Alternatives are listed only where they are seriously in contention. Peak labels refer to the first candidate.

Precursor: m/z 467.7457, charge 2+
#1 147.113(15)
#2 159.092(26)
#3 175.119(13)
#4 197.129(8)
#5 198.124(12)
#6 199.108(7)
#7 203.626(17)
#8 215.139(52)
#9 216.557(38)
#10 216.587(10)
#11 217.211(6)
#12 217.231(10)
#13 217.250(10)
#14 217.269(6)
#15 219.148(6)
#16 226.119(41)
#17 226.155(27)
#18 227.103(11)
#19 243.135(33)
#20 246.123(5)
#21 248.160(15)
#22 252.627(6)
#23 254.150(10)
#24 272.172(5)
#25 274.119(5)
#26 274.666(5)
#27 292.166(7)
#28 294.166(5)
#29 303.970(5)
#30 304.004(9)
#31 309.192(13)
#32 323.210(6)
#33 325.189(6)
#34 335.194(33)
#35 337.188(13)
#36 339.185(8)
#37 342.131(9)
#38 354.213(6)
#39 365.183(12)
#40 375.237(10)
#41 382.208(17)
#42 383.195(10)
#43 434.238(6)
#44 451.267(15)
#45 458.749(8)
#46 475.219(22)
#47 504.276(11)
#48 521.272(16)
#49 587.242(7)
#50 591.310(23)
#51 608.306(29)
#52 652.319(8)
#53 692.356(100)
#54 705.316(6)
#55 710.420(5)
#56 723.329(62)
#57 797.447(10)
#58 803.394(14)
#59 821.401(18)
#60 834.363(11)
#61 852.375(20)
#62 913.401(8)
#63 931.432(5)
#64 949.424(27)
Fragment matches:
y1 +R 175.119
y3 +SL 375.237
y4 +E 504.276
y5 +S 591.310
y6 +T 692.356
y7 +E 821.401
b2 +LE 243.135
y7-H2O 803.394
a2 215.139
Best candidate: LETSESLR
Assignment confidence: 99%
Other possibilities: none
PTMs: none
Intensity explained: 27%
Bond coverage: 6 of 7
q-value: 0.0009
Protein match: Clathrin heavy chain (cltca, A0A286YAZ4)
Residues: 1617-1624
Taxon: Danio rerio
Order not shown by the fragments: S6-L7

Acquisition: The biological source of the sample is Danio rerio. Recorded for this sample: material: photoreceptor outer segments (retina); genotype: bbs1 knockout; time: adult, 5 months; extract: sucrose gradient enriched outer segments. Digestion protease: trypsin. Instrument: Q Exactive HF, HCD.